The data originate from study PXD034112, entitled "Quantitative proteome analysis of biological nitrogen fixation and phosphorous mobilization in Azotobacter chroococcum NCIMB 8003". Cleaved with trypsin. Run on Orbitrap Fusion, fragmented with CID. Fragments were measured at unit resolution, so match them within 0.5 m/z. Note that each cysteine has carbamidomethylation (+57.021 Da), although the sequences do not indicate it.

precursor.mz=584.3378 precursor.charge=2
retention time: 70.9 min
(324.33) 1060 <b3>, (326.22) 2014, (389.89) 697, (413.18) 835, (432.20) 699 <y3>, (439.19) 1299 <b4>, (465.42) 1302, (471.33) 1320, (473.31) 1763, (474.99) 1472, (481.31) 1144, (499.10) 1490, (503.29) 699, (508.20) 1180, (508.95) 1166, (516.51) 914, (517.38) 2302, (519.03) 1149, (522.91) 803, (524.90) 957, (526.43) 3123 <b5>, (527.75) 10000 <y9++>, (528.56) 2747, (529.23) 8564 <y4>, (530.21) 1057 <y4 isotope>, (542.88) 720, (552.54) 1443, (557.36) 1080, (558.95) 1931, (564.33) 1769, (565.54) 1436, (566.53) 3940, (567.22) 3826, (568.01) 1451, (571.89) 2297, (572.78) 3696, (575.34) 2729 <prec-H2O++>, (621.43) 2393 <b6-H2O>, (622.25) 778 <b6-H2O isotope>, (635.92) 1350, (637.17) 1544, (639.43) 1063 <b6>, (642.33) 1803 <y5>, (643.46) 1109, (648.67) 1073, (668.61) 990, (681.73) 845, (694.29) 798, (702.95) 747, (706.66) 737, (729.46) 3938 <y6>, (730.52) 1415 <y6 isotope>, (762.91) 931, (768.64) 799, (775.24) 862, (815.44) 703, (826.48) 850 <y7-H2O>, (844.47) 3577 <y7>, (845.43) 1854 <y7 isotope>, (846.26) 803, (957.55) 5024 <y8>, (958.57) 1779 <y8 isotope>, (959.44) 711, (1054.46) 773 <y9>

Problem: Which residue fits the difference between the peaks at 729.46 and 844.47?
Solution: The gap is 115.01, which matches aspartate (D), residue mass 115.03.

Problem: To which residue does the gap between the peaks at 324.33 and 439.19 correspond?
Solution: Difference 114.86, in line with aspartate (D) (residue mass 115.03).

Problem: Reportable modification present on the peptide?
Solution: No reportable modification.

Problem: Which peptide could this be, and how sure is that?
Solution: LPLDSLPWAR [very strong]

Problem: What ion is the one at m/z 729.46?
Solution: Assignment for m/z 729.46: y6, i.e. the last 6 residues (SLPWAR), charge 1+.

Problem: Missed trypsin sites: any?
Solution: No, none.

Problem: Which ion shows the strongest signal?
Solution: Peak m/z 527.75 -> y9++: the last 9 residues (PLDSLPWAR), charge 2+.

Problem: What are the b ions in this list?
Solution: b3, b4, b5 and b6.